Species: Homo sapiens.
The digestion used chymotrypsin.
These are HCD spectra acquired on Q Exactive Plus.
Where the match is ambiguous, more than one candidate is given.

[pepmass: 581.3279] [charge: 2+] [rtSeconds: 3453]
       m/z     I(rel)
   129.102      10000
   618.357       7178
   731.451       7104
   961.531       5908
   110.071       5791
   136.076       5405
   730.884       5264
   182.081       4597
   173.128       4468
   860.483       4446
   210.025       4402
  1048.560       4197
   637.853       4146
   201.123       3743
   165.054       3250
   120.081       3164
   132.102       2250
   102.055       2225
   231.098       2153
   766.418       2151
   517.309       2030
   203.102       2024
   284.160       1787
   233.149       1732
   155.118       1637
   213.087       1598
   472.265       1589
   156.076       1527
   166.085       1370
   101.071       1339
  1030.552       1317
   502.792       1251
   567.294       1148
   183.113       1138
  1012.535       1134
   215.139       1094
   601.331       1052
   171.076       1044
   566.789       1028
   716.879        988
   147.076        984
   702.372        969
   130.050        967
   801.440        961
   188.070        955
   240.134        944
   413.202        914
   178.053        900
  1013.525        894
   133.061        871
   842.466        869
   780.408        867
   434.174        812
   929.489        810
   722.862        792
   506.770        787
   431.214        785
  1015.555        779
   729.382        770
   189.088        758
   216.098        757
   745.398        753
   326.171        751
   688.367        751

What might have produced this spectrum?
LSTELTRQTL
Chance of being right: 99%

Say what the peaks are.
101.071 [imm Q], 102.055 [imm E], 132.102 [y1], 171.076 [internal ST-18], 173.128 [a2], 183.113 [b2-18], 189.088 [internal ST], 201.123 [b2], 203.102 [internal TE-28], 213.087 [internal TE-18], 215.139 [y2-18], 231.098 [internal TE], 233.149 [y2], 284.160 [b3-18], 413.202 [b4-18], 431.214 [b4], 472.265 [y8-18^2+], 506.770 [b9-18^2+], 517.309 [y4], 601.331 [y5-17], 618.357 [y5], 801.440 [b7], 842.466 [y7-18], 860.483 [y7], 961.531 [y8], 1012.535 [b9-18], 1013.525 [b9-17], 1030.552 [b9], 1048.560 [y9]

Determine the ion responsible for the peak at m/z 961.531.
You are looking at y8 at m/z 961.531, which corresponds to the last 8 residues (TELTRQTL), charge 1+.

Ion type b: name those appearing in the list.
b2, b4, b7 and b9.

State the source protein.
G-protein coupled receptor 37-like 1 (GPR37L1, O60883), residues 385 to 394.

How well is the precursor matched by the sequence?
We calculate m/z 581.3273, so the error is +1.0 ppm.